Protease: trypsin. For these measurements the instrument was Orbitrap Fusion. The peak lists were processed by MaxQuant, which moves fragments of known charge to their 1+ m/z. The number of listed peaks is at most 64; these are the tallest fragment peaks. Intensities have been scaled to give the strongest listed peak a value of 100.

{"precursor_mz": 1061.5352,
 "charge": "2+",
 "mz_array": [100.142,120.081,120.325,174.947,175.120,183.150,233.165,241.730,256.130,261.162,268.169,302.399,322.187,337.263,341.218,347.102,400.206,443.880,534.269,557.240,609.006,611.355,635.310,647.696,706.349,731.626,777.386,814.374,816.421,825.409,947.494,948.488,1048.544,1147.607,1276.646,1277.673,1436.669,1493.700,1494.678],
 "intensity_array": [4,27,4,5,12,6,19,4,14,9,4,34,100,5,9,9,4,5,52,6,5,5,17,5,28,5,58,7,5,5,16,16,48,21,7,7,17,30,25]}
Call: FLTGPLGC(cam)EVTGIAATPDFR
Posterior probability: 0.99
PTMs: carbamidomethylation on C8
Formula: C95H148N24O29S
Monoisotopic mass: 2121.0565 Da
Precursor mass error: -0.3 ppm
Bond coverage: 13 of 19
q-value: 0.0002
Precursor neutral mass: 2121.056 Da
Fragment annotation: 120.081 -> F immonium, 175.120 -> y1, 233.165 -> a2, 256.130 -> int(TGP), 261.162 -> b2, 322.187 -> y2, 347.102 -> int(GC(cam)E), 534.269 -> y4, 557.240 -> int(PLGC(cam)E), 611.355 -> b6-H2O, 635.310 -> y5, 706.349 -> y6, 777.386 -> y7, 947.494 -> y9, 1048.544 -> y10, 1147.607 -> y11, 1276.646 -> y12, 1436.669 -> y13, 1493.700 -> y14